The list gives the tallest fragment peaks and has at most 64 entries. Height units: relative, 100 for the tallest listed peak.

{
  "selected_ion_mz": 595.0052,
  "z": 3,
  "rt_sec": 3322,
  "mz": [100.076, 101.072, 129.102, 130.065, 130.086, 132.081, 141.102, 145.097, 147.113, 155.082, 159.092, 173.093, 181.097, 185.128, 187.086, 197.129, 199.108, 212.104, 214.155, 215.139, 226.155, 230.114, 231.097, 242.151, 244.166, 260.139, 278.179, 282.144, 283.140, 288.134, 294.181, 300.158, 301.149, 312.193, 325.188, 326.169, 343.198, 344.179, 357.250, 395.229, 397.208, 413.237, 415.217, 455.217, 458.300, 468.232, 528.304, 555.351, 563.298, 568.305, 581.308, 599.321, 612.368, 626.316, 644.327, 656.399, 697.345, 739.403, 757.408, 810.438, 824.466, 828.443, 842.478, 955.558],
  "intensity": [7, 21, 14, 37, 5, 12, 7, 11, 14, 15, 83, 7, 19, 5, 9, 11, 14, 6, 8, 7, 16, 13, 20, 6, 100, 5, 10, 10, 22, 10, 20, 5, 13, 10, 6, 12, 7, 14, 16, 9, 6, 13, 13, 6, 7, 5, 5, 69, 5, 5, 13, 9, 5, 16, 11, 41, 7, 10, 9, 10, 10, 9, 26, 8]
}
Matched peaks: [(147.113, "y(1)+"), (244.166, "y(2)+"), (357.250, "y(3)+"), (458.300, "y(4)+"), (555.351, "y(5)+"), (278.179, "y(5)++"), (656.399, "y(6)+"), (842.478, "y(7)+"), (955.558, "y(8)+"), (173.093, "b(2)+"), (301.149, "b(3)+"), (644.327, "b(6)+"), (757.408, "b(7)+"), (828.443, "b(8)+"), (129.102, "y(1)-H2O+"), (130.086, "y(1)-NH3+"), (226.155, "y(2)-H2O+"), (824.466, "y(7)-H2O+"), (155.082, "b(2)-H2O+"), (283.140, "b(3)-H2O+"), (397.208, "b(4)-NH3+"), (626.316, "b(6)-H2O+"), (739.403, "b(7)-H2O+"), (810.438, "b(8)-H2O+"), (145.097, "a(2)+"), (181.097, "TP-H2O internal"), (185.128, "LA internal"), (197.129, "IT-H2O internal"), (199.108, "TP internal"), (212.104, "TQ-H2O internal"), (214.155, "QI-CO internal"), (215.139, "IT internal"), (230.114, "TQ internal"), (231.097, "TE internal"), (242.151, "QI internal"), (260.139, "WT-CO internal"), (282.144, "TPT-H2O internal"), (288.134, "WT internal"), (294.181, "PTL-H2O internal"), (300.158, "TPT internal"), (312.193, "PTL internal"), (325.188, "TQI-H2O internal"), (326.169, "ITE-H2O internal"), (343.198, "TQI internal"), (344.179, "ITE internal"), (413.237, "TPTL internal"), (415.217, "TELA internal"), (101.072, "immonium Q"), (159.092, "immonium W")]
Interpretation: ATQITELALWTPTLPK (0.99)
Calculated mass: 1781.9927 Da | Precursor mass error: +0.6 ppm | Intensity explained: 85% | Protein: Radial spoke head 1 homolog (RSPH1, Q8WYR4) | Protein positions: 211-226 | Taxon: Homo sapiens | Stretches of unproven order: A1-T2, I4-E6

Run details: The sample analysed here came from Homo sapiens. Recorded for this sample: material: ejaculated spermatozoa. Protein digestion was performed with trypsin. Fragmented by HCD.